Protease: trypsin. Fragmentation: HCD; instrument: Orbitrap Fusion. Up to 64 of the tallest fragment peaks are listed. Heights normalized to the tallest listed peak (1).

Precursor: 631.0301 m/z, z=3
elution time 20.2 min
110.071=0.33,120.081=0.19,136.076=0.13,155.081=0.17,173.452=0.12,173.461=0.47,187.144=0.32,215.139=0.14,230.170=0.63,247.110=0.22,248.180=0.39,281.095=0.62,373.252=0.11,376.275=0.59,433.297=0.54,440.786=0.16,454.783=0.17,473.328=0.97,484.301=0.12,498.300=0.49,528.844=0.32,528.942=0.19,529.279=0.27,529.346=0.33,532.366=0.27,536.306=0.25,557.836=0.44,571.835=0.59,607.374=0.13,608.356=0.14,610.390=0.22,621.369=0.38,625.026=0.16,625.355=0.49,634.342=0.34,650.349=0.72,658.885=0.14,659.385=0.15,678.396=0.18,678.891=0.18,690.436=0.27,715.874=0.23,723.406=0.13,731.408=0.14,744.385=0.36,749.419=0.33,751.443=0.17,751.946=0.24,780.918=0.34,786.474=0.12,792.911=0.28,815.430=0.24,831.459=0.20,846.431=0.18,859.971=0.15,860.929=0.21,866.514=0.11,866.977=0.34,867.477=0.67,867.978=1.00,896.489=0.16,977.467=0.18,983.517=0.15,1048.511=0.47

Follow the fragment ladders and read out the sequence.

Precursor m/z 631.0301, charge 3+, neutral mass 1890.068 Da.

Reading the y ions from the C-terminus, with water plus a proton (19.018) as the start:
y1 376.275: +357.257 = K(+229.16)
y2 536.306: +160.031 = C(+57.02)
y3 650.349: +114.043 = N
y4 749.419: +99.070 = V
y5 896.489: +147.070 = F
y6 983.517: +87.028 = S
Step from the last y ion to MH+: 907.56 = a gap of unknown composition

Result: [gap 907.56]SFVNC(cam)K(tmt), incomplete where a mass is shown.

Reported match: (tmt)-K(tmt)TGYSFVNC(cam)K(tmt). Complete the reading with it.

(tmt)-K(tmt)TGY weighs 907.553, for the gap of 907.56.
The peptide's calculated mass is 1890.064 Da.

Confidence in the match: 0.99
Interpreted peaks:
mz,ion
120.08,imm F
136.08,imm Y
230.17,whole tag
373.25,b3 2+
376.28,y1
454.78,b4 2+
498.30,b5 2+
536.31,y2
571.84,b6 2+
621.37,b7 2+
625.03,precursor-H2O 3+
625.36,precursor-NH3 3+
650.35,y3
678.40,b8 2+
731.41,y4-H2O
749.42,y4
896.49,y5
983.52,y6